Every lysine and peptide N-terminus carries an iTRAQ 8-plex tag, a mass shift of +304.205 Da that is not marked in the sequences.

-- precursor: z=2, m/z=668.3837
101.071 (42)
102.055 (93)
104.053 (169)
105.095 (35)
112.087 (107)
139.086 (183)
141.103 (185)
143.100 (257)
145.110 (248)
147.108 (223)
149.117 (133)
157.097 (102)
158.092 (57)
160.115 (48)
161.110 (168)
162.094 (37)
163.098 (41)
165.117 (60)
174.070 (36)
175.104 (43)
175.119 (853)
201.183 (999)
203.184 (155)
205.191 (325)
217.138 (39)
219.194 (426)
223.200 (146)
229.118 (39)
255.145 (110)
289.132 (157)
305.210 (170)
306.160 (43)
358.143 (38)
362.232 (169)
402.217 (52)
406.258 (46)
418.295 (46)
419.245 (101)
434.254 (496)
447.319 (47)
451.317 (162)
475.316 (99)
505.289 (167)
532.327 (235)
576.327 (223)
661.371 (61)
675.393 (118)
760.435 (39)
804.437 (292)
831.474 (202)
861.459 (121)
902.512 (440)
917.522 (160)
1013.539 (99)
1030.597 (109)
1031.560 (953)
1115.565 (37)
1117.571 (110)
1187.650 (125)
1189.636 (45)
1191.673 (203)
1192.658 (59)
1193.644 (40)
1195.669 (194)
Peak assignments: immonium E 102.055, immonium M 104.053, immonium R-NH3 112.087, y1-NH3 158.092, y1 175.119, y2-NH3 289.132, tag ion 305.210, y2 306.160, y3-NH3 402.217, a1 406.258, y3 419.245, b1 434.254, b2 505.289, y4 532.327, b3 576.327, y5 661.371, b4 675.393, y6 760.435, b5 804.437, y7 831.474, y8 902.512, b6 917.522, b7 1030.597
First choice: EAAVELLMR (almost certain, 99%)
Molecular formula: C51[13C]7H102N15[15N]O17S; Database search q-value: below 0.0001; Order taken from the database: none

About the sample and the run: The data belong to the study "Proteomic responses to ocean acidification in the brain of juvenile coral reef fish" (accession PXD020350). organism=Acanthochromis polyacanthus. Proteins were cut into peptides with trypsin. The data come from Q Exactive HF.